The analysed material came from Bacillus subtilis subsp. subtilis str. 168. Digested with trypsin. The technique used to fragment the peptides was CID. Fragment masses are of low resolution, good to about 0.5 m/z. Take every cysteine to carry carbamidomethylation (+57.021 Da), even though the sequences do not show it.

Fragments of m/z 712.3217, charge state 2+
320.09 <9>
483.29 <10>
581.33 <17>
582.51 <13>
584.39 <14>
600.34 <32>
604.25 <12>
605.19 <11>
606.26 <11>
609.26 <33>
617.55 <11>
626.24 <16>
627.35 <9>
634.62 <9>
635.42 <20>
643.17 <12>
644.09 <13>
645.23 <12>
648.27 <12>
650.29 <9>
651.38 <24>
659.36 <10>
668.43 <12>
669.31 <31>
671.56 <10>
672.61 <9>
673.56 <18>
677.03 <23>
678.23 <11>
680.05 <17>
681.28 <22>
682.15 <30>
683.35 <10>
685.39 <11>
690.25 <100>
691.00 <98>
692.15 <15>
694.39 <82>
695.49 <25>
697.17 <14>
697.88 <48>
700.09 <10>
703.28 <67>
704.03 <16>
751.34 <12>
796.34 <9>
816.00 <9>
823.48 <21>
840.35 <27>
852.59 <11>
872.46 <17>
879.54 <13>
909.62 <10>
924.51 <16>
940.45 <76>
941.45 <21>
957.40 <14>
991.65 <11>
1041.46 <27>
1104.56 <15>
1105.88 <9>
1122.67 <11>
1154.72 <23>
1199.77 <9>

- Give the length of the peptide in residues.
  It has 11 residues.

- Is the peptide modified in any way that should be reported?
  Yes, modified as follows: carbamylation on the N-terminus.

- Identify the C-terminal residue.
  K, lysine.

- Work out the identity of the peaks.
  320.09 [b_2], 483.29 [b_3], 584.39 [b_4], 609.26 [y_10 2+], 685.39 [b_5], 703.28 [parent-H2O 2+], 796.34 [b_6-H2O], 840.35 [y_7], 1104.56 [y_9]

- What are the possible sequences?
  [Carbamyl]-YLYTTEEYNGK - good, 90%

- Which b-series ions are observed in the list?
  b2, b3, b4 and b5.

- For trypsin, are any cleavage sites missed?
  No missed cleavages.

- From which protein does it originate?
  Signal transduction histidine-protein kinase/phosphatase DegS (degS, P13799), residues 260 to 270.

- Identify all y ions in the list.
  y7, y9 and y10.